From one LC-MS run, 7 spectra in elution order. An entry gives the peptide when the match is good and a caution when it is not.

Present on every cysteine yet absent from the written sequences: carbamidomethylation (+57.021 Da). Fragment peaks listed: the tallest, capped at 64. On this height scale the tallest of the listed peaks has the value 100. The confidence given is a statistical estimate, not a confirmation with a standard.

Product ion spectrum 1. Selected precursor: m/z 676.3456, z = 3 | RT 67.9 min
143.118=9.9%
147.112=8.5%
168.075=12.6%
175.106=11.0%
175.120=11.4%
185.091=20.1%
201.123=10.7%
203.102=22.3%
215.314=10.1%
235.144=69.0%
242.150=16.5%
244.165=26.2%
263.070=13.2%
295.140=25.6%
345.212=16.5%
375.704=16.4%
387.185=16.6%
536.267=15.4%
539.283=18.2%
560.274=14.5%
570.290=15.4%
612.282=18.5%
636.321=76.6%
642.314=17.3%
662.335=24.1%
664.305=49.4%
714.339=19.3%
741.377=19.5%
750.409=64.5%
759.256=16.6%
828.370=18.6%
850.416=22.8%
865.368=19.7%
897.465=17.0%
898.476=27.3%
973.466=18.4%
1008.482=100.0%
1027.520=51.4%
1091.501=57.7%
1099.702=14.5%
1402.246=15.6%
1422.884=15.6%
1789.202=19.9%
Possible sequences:
1) TTTTTTAVLQGTSTTESTPK via the M+1 peak (confidence 90%)
Calculated mass: 2025.0114 Da
Backbone bonds with an ion: 7 of 19
Protein: Porin (Bd0574, Q6MQA4)
Explained peaks:
143.118=9.9% (?)
147.112=8.5% (y1)
168.075=12.6% (?)
175.106=11.0% (a2)
175.120=11.4% (?)
185.091=20.1% (b2-H2O)
201.123=10.7% (?)
203.102=22.3% (b2)
215.314=10.1% (?)
235.144=69.0% (?)
242.150=16.5% (?)
244.165=26.2% (y2)
263.070=13.2% (?)
295.140=25.6% (?)
345.212=16.5% (y3)
375.704=16.4% (?)
387.185=16.6% (b4-H2O)
536.267=15.4% (?)
539.283=18.2% (?)
560.274=14.5% (?)
570.290=15.4% (?)
612.282=18.5% (?)
636.321=76.6% (?)
642.314=17.3% (?)
662.335=24.1% (y6)
664.305=49.4% (?)
714.339=19.3% (?)
741.377=19.5% (?)
750.409=64.5% (?)
759.256=16.6% (?)
828.370=18.6% (?)
850.416=22.8% (y8)
865.368=19.7% (?)
897.465=17.0% (?)
898.476=27.3% (?)
973.466=18.4% (?)
1008.482=100.0% (y10)
1027.520=51.4% (?)
1091.501=57.7% (?)
1099.702=14.5% (?)
1402.246=15.6% (?)
1422.884=15.6% (?)
1789.202=19.9% (?)

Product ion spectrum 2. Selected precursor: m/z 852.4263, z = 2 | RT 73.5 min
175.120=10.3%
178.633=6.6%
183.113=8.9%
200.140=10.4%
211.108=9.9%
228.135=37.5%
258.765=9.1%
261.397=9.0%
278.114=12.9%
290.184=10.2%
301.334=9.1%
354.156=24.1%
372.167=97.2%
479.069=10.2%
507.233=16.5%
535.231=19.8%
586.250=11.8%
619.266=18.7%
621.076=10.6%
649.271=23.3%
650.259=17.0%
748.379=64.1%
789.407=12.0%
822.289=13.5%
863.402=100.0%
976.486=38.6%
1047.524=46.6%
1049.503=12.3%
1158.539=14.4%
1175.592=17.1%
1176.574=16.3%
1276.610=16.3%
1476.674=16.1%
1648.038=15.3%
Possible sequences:
1) VQEATQAIN[+0.9840]NVAGTMR (confidence 98%)
Calculated mass: 1702.8308 Da
Backbone bonds with an ion: 7 of 15
Protein: Uncharacterized protein (B9G79_15745, A0A1Z3NBU3)
Explained peaks:
175.120=10.3% (y1)
178.633=6.6% (?)
183.113=8.9% (?)
200.140=10.4% (a2)
211.108=9.9% (b2-NH3)
228.135=37.5% (b2)
258.765=9.1% (?)
261.397=9.0% (?)
278.114=12.9% (?)
290.184=10.2% (?)
301.334=9.1% (?)
354.156=24.1% (?)
372.167=97.2% (?)
479.069=10.2% (?)
507.233=16.5% (?)
535.231=19.8% (?)
586.250=11.8% (?)
619.266=18.7% (?)
621.076=10.6% (?)
649.271=23.3% (?)
650.259=17.0% (?)
748.379=64.1% (y7)
789.407=12.0% (?)
822.289=13.5% (?)
863.402=100.0% (y8)
976.486=38.6% (y9)
1047.524=46.6% (y10)
1049.503=12.3% (?)
1158.539=14.4% (y11-NH3)
1175.592=17.1% (y11)
1176.574=16.3% (?)
1276.610=16.3% (?)
1476.674=16.1% (?)
1648.038=15.3% (?)

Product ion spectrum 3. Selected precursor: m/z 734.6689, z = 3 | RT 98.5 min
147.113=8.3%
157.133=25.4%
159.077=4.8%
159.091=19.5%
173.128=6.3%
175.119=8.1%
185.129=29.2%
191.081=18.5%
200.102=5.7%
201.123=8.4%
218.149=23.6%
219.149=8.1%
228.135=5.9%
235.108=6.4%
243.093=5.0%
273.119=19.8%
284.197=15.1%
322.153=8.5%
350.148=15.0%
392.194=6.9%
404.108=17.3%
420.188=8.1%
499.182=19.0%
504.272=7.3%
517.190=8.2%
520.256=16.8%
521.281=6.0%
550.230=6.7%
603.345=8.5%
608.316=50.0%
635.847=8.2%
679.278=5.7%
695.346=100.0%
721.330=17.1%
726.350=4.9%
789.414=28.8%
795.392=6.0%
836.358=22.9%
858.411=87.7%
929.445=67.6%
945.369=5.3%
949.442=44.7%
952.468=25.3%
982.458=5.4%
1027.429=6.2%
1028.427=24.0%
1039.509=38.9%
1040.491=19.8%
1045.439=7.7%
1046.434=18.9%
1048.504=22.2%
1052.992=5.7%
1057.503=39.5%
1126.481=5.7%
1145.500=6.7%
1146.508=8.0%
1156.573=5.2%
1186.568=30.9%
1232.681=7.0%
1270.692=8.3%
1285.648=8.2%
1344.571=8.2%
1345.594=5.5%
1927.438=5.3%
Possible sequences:
1) YWEN[+0.9840]HDVTVQAYSSAQFR (confidence 90%)
Calculated mass: 2200.9814 Da
Backbone bonds with an ion: 10 of 17
Protein: DNA binding HTH domain-containing protein (B9G79_12555, A0A1Z3NA56)
Explained peaks:
147.113=8.3% (?)
157.133=25.4% (?)
159.077=4.8% (SA internal)
159.091=19.5% (Imm-W)
173.128=6.3% (VT-CO internal)
175.119=8.1% (y1)
185.129=29.2% (?)
191.081=18.5% (?)
200.102=5.7% (QA internal)
201.123=8.4% (VT internal)
218.149=23.6% (?)
219.149=8.1% (?)
228.135=5.9% (VQ internal)
235.108=6.4% (AY internal)
243.093=5.0% (?)
273.119=19.8% (?)
284.197=15.1% (?)
322.153=8.5% (a2)
350.148=15.0% (b2)
392.194=6.9% (?)
404.108=17.3% (?)
420.188=8.1% (?)
499.182=19.0% (?)
504.272=7.3% (?)
517.190=8.2% (?)
520.256=16.8% (y9-H2O^2)
521.281=6.0% (y4)
550.230=6.7% (?)
603.345=8.5% (?)
608.316=50.0% (y5)
635.847=8.2% (?)
679.278=5.7% (?)
695.346=100.0% (y6)
721.330=17.1% (?)
726.350=4.9% (?)
789.414=28.8% (?)
795.392=6.0% (?)
836.358=22.9% (?)
858.411=87.7% (y7)
929.445=67.6% (y8)
945.369=5.3% (b7)
949.442=44.7% (?)
952.468=25.3% (?)
982.458=5.4% (?)
1027.429=6.2% (?)
1028.427=24.0% (?)
1039.509=38.9% (y9-H2O)
1040.491=19.8% (y9-NH3)
1045.439=7.7% (?)
1046.434=18.9% (b8)
1048.504=22.2% (?)
1052.992=5.7% (?)
1057.503=39.5% (y9)
1126.481=5.7% (?)
1145.500=6.7% (b9)
1146.508=8.0% (b9 13C)
1156.573=5.2% (y10)
1186.568=30.9% (?)
1232.681=7.0% (?)
1270.692=8.3% (?)
1285.648=8.2% (?)
1344.571=8.2% (b11)
1345.594=5.5% (?)
1927.438=5.3% (?)

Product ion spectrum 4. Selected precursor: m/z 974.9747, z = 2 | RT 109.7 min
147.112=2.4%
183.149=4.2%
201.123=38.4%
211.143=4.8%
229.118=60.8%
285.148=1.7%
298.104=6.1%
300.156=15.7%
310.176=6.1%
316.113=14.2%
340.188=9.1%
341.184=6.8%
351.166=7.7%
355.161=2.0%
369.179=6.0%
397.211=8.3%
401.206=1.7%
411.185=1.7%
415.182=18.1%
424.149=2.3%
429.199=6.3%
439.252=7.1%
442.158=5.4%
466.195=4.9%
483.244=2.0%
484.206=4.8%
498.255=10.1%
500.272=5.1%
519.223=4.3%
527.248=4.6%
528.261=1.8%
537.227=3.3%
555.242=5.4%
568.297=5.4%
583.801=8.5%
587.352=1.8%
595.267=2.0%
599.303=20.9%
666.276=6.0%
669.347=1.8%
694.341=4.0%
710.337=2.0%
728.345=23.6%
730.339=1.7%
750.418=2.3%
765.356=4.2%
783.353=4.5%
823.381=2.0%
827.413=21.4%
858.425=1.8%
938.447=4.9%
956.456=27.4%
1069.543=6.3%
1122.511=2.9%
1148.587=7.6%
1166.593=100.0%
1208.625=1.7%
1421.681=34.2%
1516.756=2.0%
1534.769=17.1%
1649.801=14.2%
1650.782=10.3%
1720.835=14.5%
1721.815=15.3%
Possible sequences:
1) VEADLN[-17.0265]GTPIEVETTSYK (confidence 70%)
2) other (confidence 30%)
Explained peaks:
147.112=2.4% (y1)
183.149=4.2% (PI-CO internal)
201.123=38.4% (a2)
211.143=4.8% (PI internal)
229.118=60.8% (b2)
285.148=1.7% (?)
298.104=6.1% (EAD-H2O internal)
300.156=15.7% (b3)
310.176=6.1% (y2)
316.113=14.2% (EAD internal)
340.188=9.1% (PIE internal)
341.184=6.8% (?)
351.166=7.7% (?)
355.161=2.0% (?)
369.179=6.0% (LN[-17.0265]GT internal)
397.211=8.3% (y3)
401.206=1.7% (?)
411.185=1.7% (?)
415.182=18.1% (b4)
424.149=2.3% (?)
429.199=6.3% (EADL internal)
439.252=7.1% (PIEV internal)
442.158=5.4% (?)
466.195=4.9% (?)
483.244=2.0% (?)
484.206=4.8% (?)
498.255=10.1% (y4)
500.272=5.1% (a5)
519.223=4.3% (?)
527.248=4.6% (?)
528.261=1.8% (b5)
537.227=3.3% (?)
555.242=5.4% (?)
568.297=5.4% (PIEVE internal)
583.801=8.5% (y10^2)
587.352=1.8% (?)
595.267=2.0% (?)
599.303=20.9% (y5)
666.276=6.0% (?)
669.347=1.8% (PIEVET internal)
694.341=4.0% (?)
710.337=2.0% (y6-H2O)
728.345=23.6% (y6)
730.339=1.7% (?)
750.418=2.3% (?)
765.356=4.2% (?)
783.353=4.5% (b8)
823.381=2.0% (?)
827.413=21.4% (y7)
858.425=1.8% (?)
938.447=4.9% (y8-H2O)
956.456=27.4% (y8)
1069.543=6.3% (y9)
1122.511=2.9% (?)
1148.587=7.6% (y10-H2O)
1166.593=100.0% (y10)
1208.625=1.7% (?)
1421.681=34.2% (y13)
1516.756=2.0% (y14-H2O)
1534.769=17.1% (y14)
1649.801=14.2% (y15)
1650.782=10.3% (?)
1720.835=14.5% (y16)
1721.815=15.3% (?)

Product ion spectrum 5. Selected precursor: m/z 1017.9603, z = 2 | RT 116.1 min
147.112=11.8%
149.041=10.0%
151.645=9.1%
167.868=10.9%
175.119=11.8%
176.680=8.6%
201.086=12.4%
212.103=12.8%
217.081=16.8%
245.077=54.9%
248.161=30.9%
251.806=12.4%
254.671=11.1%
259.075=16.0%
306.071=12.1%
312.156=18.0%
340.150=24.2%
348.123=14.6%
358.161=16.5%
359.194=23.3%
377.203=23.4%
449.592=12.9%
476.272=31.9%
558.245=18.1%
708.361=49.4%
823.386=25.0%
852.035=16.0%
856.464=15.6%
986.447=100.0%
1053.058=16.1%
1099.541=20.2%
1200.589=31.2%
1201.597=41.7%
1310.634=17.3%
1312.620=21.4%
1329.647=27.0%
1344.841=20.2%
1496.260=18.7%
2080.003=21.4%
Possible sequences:
1) EDIAEM[+15.9949]QTIYDTMVETK via the M+2 peak (confidence 99%)
Calculated mass: 2031.9017 Da
Backbone bonds with an ion: 12 of 16
Explained peaks:
147.112=11.8% (y1)
149.041=10.0% (?)
151.645=9.1% (?)
167.868=10.9% (?)
175.119=11.8% (?)
176.680=8.6% (?)
201.086=12.4% (AE internal)
212.103=12.8% (?)
217.081=16.8% (a2)
245.077=54.9% (b2)
248.161=30.9% (y2)
251.806=12.4% (?)
254.671=11.1% (?)
259.075=16.0% (?)
306.071=12.1% (?)
312.156=18.0% (?)
340.150=24.2% (b3-H2O)
348.123=14.6% (AEM[+15.9949] internal)
358.161=16.5% (b3)
359.194=23.3% (y3-H2O)
377.203=23.4% (y3)
449.592=12.9% (?)
476.272=31.9% (y4)
558.245=18.1% (b5)
708.361=49.4% (y6)
823.386=25.0% (y7)
852.035=16.0% (?)
856.464=15.6% (?)
986.447=100.0% (y8)
1053.058=16.1% (?)
1099.541=20.2% (y9)
1200.589=31.2% (y10)
1201.597=41.7% (y10 13C)
1310.634=17.3% (y11-H2O)
1312.620=21.4% (?)
1329.647=27.0% (?)
1344.841=20.2% (?)
1496.260=18.7% (?)
2080.003=21.4% (?)

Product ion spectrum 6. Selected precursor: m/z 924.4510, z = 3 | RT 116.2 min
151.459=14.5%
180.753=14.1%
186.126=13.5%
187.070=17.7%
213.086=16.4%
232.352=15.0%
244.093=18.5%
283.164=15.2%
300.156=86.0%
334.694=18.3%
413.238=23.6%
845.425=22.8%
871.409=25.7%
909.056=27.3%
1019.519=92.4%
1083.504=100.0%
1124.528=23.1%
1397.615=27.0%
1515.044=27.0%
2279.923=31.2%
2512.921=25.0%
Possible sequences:
1) GELLLTHLHEGIDMQPDFM[+15.9949]SETLK via the M+1 peak (confidence 55%)
2) other (confidence 45%)
Explained peaks:
151.459=14.5% (?)
180.753=14.1% (?)
186.126=13.5% (?)
187.070=17.7% (b2)
213.086=16.4% (?)
232.352=15.0% (?)
244.093=18.5% (?)
283.164=15.2% (?)
300.156=86.0% (b3)
334.694=18.3% (?)
413.238=23.6% (b4)
845.425=22.8% (?)
871.409=25.7% (y7)
909.056=27.3% (?)
1019.519=92.4% (?)
1083.504=100.0% (y9)
1124.528=23.1% (?)
1397.615=27.0% (?)
1515.044=27.0% (?)
2279.923=31.2% (?)
2512.921=25.0% (?)

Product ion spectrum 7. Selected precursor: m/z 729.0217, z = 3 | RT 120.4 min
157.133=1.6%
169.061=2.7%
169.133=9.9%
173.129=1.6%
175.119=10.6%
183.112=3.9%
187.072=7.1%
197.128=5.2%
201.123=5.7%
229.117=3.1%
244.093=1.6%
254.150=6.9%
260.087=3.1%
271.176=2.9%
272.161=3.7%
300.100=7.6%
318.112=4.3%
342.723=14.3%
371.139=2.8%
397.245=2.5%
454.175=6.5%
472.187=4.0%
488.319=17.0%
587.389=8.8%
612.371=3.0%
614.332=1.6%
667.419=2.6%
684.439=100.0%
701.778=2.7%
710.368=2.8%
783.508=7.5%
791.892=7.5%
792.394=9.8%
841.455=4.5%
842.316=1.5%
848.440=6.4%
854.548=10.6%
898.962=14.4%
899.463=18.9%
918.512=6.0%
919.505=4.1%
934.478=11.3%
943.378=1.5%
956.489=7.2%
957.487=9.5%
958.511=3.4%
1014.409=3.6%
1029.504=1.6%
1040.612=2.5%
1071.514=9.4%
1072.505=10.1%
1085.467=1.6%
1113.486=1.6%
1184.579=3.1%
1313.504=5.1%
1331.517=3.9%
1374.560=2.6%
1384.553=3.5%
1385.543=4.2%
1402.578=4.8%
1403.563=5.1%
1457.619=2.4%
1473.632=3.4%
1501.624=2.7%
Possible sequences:
1) EGMATIYNENGEAVPVTVLR + a sodium ion in place of a proton (+21.982 Da) (site open) (confidence 90%)
Protein: Large ribosomal subunit protein uL3 (rplC, Q6MJ15)
Explained peaks:
157.133=1.6% (?)
169.061=2.7% (b2-H2O)
169.133=9.9% (VP-CO internal)
173.129=1.6% (VT-CO internal)
175.119=10.6% (y1)
183.112=3.9% (VT-H2O internal)
187.072=7.1% (b2)
197.128=5.2% (VP internal)
201.123=5.7% (VT internal)
229.117=3.1% (?)
244.093=1.6% (?)
254.150=6.9% (?)
260.087=3.1% (?)
271.176=2.9% (y2-NH3)
272.161=3.7% (?)
300.100=7.6% (b3-H2O)
318.112=4.3% (b3)
342.723=14.3% (y6^2)
371.139=2.8% (b4-H2O)
397.245=2.5% (VPVT internal)
454.175=6.5% (?)
472.187=4.0% (b5-H2O)
488.319=17.0% (y4)
587.389=8.8% (y5)
612.371=3.0% (?)
614.332=1.6% (?)
667.419=2.6% (y6-NH3)
684.439=100.0% (y6)
701.778=2.7% (?)
710.368=2.8% (y13^2)
783.508=7.5% (y7)
791.892=7.5% (y14^2)
792.394=9.8% (y14^2 13C)
841.455=4.5% (?)
842.316=1.5% (?)
848.440=6.4% (y15^2)
854.548=10.6% (y8)
898.962=14.4% (y16^2)
899.463=18.9% (y16^2 13C)
918.512=6.0% (?)
919.505=4.1% (?)
934.478=11.3% (y17^2)
943.378=1.5% (?)
956.489=7.2% (?)
957.487=9.5% (?)
958.511=3.4% (?)
1014.409=3.6% (?)
1029.504=1.6% (?)
1040.612=2.5% (y10)
1071.514=9.4% (?)
1072.505=10.1% (?)
1085.467=1.6% (?)
1113.486=1.6% (?)
1184.579=3.1% (?)
1313.504=5.1% (b12-H2O)
1331.517=3.9% (b12)
1374.560=2.6% (?)
1384.553=3.5% (b13-H2O)
1385.543=4.2% (b13-NH3)
1402.578=4.8% (?)
1403.563=5.1% (?)
1457.619=2.4% (?)
1473.632=3.4% (a14)
1501.624=2.7% (b14)

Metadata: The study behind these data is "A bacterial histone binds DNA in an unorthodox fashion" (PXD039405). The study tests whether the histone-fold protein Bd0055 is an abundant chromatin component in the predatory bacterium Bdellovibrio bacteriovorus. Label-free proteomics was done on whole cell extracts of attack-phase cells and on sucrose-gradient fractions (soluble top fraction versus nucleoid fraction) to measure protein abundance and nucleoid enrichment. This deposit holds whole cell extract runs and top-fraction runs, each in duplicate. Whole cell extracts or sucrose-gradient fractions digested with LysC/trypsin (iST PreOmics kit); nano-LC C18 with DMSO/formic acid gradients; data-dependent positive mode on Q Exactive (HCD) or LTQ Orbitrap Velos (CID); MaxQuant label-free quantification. Enzyme: trypsin. Fragmentation: HCD.